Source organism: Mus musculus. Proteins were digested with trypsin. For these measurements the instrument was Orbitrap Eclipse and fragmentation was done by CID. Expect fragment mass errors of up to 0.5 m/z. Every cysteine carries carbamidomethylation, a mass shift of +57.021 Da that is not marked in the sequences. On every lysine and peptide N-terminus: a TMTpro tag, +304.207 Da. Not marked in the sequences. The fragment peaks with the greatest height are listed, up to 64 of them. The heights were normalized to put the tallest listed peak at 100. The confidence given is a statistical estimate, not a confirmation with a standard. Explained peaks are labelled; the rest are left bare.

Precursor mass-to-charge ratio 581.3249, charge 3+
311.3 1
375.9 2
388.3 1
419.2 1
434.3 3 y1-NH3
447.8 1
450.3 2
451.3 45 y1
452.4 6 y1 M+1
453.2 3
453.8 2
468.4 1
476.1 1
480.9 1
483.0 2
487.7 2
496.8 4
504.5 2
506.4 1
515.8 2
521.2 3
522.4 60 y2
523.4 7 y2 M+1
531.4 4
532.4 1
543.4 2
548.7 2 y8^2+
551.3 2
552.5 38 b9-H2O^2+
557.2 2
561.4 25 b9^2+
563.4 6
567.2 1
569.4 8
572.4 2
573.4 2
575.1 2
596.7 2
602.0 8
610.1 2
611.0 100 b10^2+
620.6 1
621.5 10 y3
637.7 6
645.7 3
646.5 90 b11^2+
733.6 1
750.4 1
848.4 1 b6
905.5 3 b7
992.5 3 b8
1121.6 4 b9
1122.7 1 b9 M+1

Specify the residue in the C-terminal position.
Lysine, symbol K.

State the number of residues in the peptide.
12 residues long.

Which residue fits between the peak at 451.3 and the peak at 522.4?
The step is 71.1; alanine (A) has residue mass 71.0 and matches it.

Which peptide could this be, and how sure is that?
NAGVSDGSEVAK (confident)

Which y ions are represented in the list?
y1, y2, y3 and y8.

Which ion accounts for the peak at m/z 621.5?
m/z 621.5 corresponds to y3, i.e. the last 3 residues (VAK), charge 1+.